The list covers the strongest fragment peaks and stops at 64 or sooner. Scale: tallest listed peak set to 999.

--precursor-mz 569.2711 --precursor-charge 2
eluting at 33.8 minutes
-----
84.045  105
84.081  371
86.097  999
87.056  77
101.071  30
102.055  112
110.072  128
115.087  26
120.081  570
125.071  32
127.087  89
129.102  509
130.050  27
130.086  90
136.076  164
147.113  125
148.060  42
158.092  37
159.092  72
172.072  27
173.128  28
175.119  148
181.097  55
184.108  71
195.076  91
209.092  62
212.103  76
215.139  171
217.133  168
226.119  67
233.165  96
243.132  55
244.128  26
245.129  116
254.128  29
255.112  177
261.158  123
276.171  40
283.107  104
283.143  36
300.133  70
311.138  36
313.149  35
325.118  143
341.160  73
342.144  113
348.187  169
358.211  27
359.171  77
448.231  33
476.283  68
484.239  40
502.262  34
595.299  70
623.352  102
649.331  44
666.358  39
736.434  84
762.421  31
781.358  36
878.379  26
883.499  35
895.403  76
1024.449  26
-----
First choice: IENGEFSWR, probability 99%
Modifications: none
Formula: C51H72N14O16
Calculated monoisotopic mass: 1136.5251 Da
Mass error: +2.3 ppm
Bonds covered: 6 of 8
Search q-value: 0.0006
Measured neutral mass: 1136.528 Da
Residues the ladder does not order: G4-E5, S7-W8
Peak labels: y1 (175.119); y3 (448.231); y4 (595.299); y6 (781.358); y7 (895.403); y8 (1024.449); b2 (243.132); y1-NH3 (158.092); y7-NH3 (878.379); a2 (215.139); Imm-E-H2O (84.045); Imm-L/I (86.097); Imm-N (87.056); Imm-E (102.055); Imm-F (120.081); Imm-W (159.092)

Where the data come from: Peptides were produced with trypsin as the protease. Peptide fragmentation: HCD.